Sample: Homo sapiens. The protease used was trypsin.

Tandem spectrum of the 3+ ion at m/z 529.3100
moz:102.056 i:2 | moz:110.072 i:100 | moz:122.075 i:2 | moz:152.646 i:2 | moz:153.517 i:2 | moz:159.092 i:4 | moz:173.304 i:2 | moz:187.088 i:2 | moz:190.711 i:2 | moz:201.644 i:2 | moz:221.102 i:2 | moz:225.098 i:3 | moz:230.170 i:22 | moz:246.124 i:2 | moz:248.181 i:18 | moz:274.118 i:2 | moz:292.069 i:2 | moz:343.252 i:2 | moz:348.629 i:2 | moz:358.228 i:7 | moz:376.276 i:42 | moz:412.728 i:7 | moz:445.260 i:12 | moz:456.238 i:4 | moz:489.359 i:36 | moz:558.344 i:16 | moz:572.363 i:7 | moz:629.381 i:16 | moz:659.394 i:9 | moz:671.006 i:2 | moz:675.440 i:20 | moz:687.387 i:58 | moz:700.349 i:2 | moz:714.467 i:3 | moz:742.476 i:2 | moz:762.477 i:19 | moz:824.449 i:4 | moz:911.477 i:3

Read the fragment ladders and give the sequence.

With m/z 529.3100 and charge 3+, the precursor has a neutral mass of 1584.908 Da.

Here is the y series, read from the C-terminus and starting from water plus a proton (19.018):
y1 376.276: +357.258 = K(+229.16)
y2 489.359: +113.083 = L/I
y3 675.440: +186.081 = W
y4 762.477: +87.037 = S
The gap from the last y ion to the whole peptide (MH+) is 823.44, which corresponds to a gap, not read here

b series from the N-terminal end, starting value H+ (1.007):
b1 358.228: +357.221 = Q with the terminal +229.16
b2 445.260: +87.032 = S
b3 558.344: +113.084 = L/I
b4 687.387: +129.043 = E
b5 824.449: +137.062 = H
b6 911.477: +87.028 = S
Spacing between the final b ion and MH+ minus water: 656.43 = a gap, not read here

So the match is (+229.16)-QSLEHSWIK(+229.16), and its mass works out to 1584.903 Da. Telling L from I takes more than these masses.

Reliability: almost certain, 99%
Peaks accounted for: 102.056 (imm E), 110.072 (imm H), 159.092 (imm W), 225.098 (int. HS), 230.170 (whole tag), 246.124 (int. SW-CO), 274.118 (int. SW), 358.228 (b1), 376.276 (y1), 412.728 (b5^2), 445.260 (b2), 456.238 (b6^2), 489.359 (y2), 558.344 (b3), 659.394 (a4), 675.440 (y3), 687.387 (b4), 762.477 (y4), 824.449 (b5), 911.477 (b6)